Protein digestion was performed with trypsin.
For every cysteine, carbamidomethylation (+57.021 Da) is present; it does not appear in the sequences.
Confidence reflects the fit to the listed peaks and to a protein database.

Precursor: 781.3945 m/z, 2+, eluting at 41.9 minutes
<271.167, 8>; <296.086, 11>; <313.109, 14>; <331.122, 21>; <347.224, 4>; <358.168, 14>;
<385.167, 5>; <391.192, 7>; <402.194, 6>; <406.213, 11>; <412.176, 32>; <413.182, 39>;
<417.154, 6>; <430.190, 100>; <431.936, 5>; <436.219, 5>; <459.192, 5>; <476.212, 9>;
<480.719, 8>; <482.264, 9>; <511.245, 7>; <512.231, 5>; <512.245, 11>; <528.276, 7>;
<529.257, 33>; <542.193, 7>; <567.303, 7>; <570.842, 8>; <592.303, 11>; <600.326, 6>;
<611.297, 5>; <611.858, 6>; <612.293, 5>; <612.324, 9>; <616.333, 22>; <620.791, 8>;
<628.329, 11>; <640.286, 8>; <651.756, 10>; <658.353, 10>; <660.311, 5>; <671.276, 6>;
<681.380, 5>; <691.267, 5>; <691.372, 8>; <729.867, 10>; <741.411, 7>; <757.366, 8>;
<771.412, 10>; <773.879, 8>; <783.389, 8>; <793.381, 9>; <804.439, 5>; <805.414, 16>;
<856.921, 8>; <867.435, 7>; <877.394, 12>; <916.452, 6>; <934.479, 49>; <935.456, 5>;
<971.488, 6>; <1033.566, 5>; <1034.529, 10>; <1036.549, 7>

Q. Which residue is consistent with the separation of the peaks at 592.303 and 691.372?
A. Between the peaks lies a gap of 99.069, matching valine (V), for which the residue mass is 99.068.

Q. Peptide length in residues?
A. Its length is 14 residues.

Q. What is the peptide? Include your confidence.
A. DNTVVVENVNMVTK
Assignment confidence: confident, 99%
Lower-ranked matches: none

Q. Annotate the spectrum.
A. y3 = 347.224 | y5 = 592.303 | y6 = 691.372 | y7 = 805.414 | y11²⁺ = 616.333 | b3 = 331.122 | b4 = 430.190 | b5 = 529.257 | b6 = 628.329 | b7 = 757.366 | y8-H2O = 916.452 | y12-NH3²⁺ = 658.353 | b3-H2O = 313.109 | b4-H2O = 412.176 | b5-H2O = 511.245 | b5-NH3 = 512.231 | b6-NH3 = 611.297 | a4 = 402.194 | a6 = 600.326

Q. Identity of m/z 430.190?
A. The peak at m/z 430.190 comes from b4, that is, the first 4 residues (DNTV), charge 1+.

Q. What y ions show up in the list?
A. y3, y5, y6, y7 and y11.

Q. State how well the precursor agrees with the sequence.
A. Calc. m/z 781.3982, error -4.7 ppm.

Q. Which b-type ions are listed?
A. b3, b4, b5, b6 and b7.